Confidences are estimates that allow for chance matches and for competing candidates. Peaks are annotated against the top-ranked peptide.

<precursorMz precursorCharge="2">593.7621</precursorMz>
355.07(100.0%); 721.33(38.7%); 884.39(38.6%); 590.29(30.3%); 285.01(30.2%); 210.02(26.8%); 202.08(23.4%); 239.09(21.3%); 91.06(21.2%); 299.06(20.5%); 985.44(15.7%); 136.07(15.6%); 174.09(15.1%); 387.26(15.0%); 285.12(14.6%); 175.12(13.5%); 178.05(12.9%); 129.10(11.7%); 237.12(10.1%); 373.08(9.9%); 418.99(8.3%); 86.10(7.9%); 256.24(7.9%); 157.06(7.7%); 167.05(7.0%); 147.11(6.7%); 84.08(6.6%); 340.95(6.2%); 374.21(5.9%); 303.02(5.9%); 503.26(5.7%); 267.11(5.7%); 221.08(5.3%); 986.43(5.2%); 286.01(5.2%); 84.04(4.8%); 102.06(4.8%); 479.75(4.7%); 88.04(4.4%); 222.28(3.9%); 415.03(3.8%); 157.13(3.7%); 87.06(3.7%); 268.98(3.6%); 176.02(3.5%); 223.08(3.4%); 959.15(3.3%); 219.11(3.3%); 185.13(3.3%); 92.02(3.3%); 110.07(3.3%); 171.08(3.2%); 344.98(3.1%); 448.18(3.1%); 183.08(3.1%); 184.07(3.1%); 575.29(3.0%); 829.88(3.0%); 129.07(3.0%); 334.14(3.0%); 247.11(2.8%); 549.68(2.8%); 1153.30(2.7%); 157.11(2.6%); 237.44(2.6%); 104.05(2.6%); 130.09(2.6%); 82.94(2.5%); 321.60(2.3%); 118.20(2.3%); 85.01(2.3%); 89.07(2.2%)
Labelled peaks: {"175.12": "y1", "374.21": "y3", "503.26": "y4", "590.29": "y5", "721.33": "y6", "884.39": "y7", "985.44": "y8", "202.08": "b2", "157.11": "y1-H2O", "184.07": "b2-H2O", "285.12": "b3-H2O", "448.18": "b4-H2O", "87.06": "a1", "174.09": "a2", "84.04": "imm E-H2O", "102.06": "imm E", "104.05": "imm M", "136.07": "imm Y"}
Best hit: NSTYMSEAQR
How sure: 0.99
Mods: none
Molecular formula: C47H75N15O19S
Bonds covered: 7 of 9
Stretches of unproven order: N1-S2, A8-Q9

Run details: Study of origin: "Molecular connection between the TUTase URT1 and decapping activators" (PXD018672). Taxon: Arabidopsis thaliana. Digestion of the proteins employed trypsin.